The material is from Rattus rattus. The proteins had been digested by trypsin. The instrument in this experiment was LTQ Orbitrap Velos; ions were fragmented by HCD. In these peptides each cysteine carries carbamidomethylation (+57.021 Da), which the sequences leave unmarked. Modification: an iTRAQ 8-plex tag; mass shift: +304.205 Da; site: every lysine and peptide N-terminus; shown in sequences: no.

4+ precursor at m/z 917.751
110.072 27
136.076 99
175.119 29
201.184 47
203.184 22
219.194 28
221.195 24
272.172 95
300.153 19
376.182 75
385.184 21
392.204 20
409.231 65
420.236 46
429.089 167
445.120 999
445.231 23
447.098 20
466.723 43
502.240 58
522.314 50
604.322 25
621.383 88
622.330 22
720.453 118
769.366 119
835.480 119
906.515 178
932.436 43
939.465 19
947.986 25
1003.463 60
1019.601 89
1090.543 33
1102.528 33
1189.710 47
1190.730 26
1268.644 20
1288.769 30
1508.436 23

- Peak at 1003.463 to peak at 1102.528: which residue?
  Peak-to-peak difference 99.065; matches valine (V), residue mass 99.068.

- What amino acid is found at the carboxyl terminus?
  R = arginine.

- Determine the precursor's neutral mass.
  The m/z less the proton mass (1.00728), all multiplied by 4, is 3666.975 Da.

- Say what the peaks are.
  y8	906.52
b4	769.37
y7	835.48
y6	720.45
immonium Y	136.08
y2	272.17
y9	1019.60
y5	621.38
y3	409.23
b6	1003.46
y4	522.31
y11	1189.71
b1	420.24
b5	932.44
b15^2	1090.54
b7	1102.53
y12	1288.77
y1	175.12
immonium H	110.07
y11 M+1	1190.73
b12^2	947.99
b3-H2O	604.32
b3	622.33
b19^2	1268.64
y3-NH3	392.20
internal LAD	300.15
b12-NH3^2	939.47

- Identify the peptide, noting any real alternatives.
  DTTM(ox)YAVSADSKGLDTVVGLLADVVLHPR (0.99)

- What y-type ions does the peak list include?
  y1, y2, y3, y4, y5, y6, y7, y8, y9, y11 and y12.

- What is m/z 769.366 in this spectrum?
  It is b4 at m/z 769.366: the first 4 residues (DTTM), charge 1+.

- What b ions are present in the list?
  b1, b3, b4, b5, b6, b7, b12, b15 and b19.